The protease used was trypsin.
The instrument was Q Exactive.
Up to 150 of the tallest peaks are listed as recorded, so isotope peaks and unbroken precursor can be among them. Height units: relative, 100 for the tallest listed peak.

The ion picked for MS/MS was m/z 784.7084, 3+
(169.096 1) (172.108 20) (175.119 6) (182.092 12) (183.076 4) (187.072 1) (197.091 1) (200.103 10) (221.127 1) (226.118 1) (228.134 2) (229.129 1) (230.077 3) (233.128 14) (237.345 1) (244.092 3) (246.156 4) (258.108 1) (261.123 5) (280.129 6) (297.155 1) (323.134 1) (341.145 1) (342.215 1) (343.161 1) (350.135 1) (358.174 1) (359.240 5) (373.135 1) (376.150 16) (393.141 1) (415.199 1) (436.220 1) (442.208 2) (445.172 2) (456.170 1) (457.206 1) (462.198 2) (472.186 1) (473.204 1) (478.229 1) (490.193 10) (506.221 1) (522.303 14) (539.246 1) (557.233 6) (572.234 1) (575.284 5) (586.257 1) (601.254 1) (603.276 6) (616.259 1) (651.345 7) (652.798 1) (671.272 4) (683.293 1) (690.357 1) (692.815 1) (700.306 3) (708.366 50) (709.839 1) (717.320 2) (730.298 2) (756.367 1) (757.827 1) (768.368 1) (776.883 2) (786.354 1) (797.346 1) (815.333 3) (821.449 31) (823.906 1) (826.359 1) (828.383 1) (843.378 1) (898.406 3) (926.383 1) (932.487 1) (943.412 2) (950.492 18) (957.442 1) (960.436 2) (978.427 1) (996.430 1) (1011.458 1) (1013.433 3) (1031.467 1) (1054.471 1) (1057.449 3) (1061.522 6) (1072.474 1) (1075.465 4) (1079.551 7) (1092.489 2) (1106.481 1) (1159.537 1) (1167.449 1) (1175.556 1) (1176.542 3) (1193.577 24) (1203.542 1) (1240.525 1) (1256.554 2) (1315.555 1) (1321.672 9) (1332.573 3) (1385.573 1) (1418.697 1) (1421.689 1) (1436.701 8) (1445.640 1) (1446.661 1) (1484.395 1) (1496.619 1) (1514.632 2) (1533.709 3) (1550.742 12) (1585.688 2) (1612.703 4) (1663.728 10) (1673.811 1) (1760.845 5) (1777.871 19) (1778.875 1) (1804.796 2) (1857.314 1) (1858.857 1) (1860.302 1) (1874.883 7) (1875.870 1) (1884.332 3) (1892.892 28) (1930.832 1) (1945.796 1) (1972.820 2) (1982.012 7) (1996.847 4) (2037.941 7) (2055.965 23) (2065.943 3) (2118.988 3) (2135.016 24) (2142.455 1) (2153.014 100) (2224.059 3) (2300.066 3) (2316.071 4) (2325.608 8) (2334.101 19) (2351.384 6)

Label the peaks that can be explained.
2153.014 is y18; 708.366 is y6; 821.449 is y7; 1892.892 is y16; 2135.016 is y18-H2O; 1193.577 is y10; 2055.965 is y17; 172.108 is a2; 1777.871 is y15; 950.492 is y8; 376.150 is int(PYD); 233.128 is int(PY-CO); 522.303 is y4; 1550.742 is y13; 182.092 is b2-H2O; 490.193 is int(PYDN); 200.103 is b2; 1321.672 is y11; 1436.701 is y12; 651.345 is y5; 1874.883 is y16-H2O; 2037.941 is y17-H2O; 557.233 is b5-H2O; 175.119 is y1; 1061.522 is y9-NH3; 603.276 is int(PYDNL); 280.129 is b3-NH3; 1760.845 is y15-NH3; 261.123 is int(PY); 359.240 is y3; 246.156 is y2; 183.076 is b2-NH3; 671.272 is b6-H2O; 1013.433 is b9-H2O; 2224.059 is y19; 1533.709 is y13-NH3; 244.092 is int(DQ); 898.406 is b8-H2O; 1176.542 is y10-NH3; 230.077 is int(DN); 442.208 is b4-H2O; 1514.632 is b13-NH3; 1256.554 is b11-H2O; 717.320 is int(PYDNLN); 228.134 is int(NL); 373.135 is int(DQE); 690.357 is y6-H2O; 393.141 is int(YDN); 757.827 is b13-NH3²⁺; 343.161 is int(DNL); 350.135 is int(GEY); 1418.697 is y12-H2O; 932.487 is y8-H2O; 297.155 is b3; 457.206 is int(DNLN); 187.072 is int(GE); 692.815 is b12-H2O²⁺; 1778.875 is y15 iso1; 342.215 is y3-NH3; 358.174 is int(NDK); 229.129 is y2-NH3; 823.906 is y14-NH3²⁺; 1159.537 is b10; 506.221 is int(YDNL); 258.108 is int(QE); 169.096 is int(AP)

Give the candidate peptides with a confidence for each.
QAPYDNLNDKDQELGEYLAR
How sure: firm, 99%

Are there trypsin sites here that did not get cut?
It contains 1, located after K10.

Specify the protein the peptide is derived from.
Secretogranin-2 (Scg2, P10362), residues 493 to 512.